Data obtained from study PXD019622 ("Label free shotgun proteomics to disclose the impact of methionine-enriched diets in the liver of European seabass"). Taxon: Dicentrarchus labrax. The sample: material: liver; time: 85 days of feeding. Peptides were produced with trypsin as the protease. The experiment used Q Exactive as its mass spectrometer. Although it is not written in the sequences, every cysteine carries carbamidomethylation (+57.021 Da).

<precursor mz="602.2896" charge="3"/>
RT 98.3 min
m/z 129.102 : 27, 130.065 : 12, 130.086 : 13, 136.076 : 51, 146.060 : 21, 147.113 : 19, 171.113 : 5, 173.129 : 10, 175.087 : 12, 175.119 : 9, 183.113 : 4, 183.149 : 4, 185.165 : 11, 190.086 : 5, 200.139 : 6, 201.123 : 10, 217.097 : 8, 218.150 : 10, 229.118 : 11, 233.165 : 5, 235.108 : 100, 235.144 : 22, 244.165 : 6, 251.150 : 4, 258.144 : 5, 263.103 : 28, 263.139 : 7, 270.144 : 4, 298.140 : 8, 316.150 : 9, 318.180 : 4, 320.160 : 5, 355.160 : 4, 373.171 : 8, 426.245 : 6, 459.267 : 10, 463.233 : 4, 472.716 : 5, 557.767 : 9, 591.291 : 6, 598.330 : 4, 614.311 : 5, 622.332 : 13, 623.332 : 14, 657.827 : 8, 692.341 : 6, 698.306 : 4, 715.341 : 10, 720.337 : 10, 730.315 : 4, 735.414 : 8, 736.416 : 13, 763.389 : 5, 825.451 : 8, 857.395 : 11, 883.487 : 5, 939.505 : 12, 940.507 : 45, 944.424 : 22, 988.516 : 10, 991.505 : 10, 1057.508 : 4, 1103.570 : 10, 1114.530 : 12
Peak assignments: y1 147.11, y2 218.15, y4 463.23, y5 591.29, y6 720.34, y7 857.40, y8 944.42, y8++ 472.72, y9 1057.51, y10 1114.53, y10++ 557.77, y11++ 614.31, y12++ 657.83, y13++ 715.34, b2 263.10, y1-H2O 129.10, y1-NH3 130.09, y2-H2O 200.14, y2-NH3 201.12, a2 235.11, SLG internal 258.14, IDS-H2O internal 298.14, IDS internal 316.15, DSLG internal 373.17
Candidate peptides:
* DFIDSLGLSHEQNMAK: 99%
Calculated mass: 1803.8461 Da
Precursor error: +0.5 ppm
Intensity explained: 46%
Bond coverage: 13 of 15
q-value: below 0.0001
Protein match: Eukaryotic translation initiation factor 3 subunit M (EIF3M, A0A8P4KPK7)
Neutral mass: 1803.847 Da
Residues the ladder does not order: D1-F2, N13-M14